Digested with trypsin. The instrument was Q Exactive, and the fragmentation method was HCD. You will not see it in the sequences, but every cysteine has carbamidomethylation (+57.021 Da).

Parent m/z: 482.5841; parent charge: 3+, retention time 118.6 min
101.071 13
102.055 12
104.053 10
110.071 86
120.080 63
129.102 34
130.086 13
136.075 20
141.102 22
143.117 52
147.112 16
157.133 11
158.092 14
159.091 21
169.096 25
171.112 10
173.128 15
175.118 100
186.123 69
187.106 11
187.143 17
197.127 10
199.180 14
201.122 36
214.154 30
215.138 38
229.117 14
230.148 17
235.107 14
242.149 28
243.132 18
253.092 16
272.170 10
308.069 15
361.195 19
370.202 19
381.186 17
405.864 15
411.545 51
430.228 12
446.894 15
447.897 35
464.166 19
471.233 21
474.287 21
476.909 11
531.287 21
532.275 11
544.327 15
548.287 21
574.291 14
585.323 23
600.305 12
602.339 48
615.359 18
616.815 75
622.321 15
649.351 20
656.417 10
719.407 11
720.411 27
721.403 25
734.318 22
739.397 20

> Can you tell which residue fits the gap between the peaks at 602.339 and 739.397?
The peaks are 137.058 apart, matching histidine (H) with residue mass 137.059.

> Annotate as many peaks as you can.
175.118 y1, 110.071 H immonium, 616.815 y9(2+), 186.123 a2, 411.545 y9(3+), 602.339 y4, 548.287 y8(2+), 159.091 W immonium, 739.397 y5, 370.202 y5(2+), 361.195 y2, 158.092 y1-17, 101.071 Q immonium, 476.909 precursor-17(3+)

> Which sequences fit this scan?
NVHDQLHQIWR (99%)